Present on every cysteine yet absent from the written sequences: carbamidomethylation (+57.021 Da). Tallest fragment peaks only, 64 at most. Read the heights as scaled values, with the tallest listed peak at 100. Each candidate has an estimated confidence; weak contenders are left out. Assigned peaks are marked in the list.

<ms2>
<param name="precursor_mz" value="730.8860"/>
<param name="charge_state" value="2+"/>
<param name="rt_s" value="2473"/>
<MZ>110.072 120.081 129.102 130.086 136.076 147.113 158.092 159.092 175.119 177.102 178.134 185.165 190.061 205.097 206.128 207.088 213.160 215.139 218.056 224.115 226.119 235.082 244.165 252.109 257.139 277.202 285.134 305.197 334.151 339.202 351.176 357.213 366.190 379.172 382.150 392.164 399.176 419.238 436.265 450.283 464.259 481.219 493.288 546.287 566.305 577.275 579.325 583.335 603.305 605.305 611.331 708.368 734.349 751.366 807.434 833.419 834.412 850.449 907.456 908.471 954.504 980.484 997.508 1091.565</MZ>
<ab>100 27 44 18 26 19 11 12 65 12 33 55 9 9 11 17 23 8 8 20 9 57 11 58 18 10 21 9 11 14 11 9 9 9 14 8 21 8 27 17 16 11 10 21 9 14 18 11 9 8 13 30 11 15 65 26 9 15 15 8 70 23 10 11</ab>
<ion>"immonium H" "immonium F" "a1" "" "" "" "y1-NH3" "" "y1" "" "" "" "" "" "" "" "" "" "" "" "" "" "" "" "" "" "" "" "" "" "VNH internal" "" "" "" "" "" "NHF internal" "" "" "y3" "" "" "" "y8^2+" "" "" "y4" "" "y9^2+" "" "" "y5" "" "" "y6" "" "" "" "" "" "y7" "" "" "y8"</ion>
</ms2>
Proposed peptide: (carb)-LVNHFVEEFKR, strong, 90%
Monoisotopic mass: 1459.7572 Da
Mass error: +0.2 ppm
Matched intensity: 39%
Taxon: Homo sapiens
Observed mass: 1459.757 Da

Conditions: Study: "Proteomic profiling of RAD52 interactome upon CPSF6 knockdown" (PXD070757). The sample was sourced from Homo sapiens. Sample conditions: strain: HEK293T; material: cells; genotype: control shRNA; treatment: RAD52-FLAG bait; extract: anti-FLAG immunoprecipitation. Proteolysis was carried out with trypsin. Instrument: Q Exactive; fragmentation: HCD.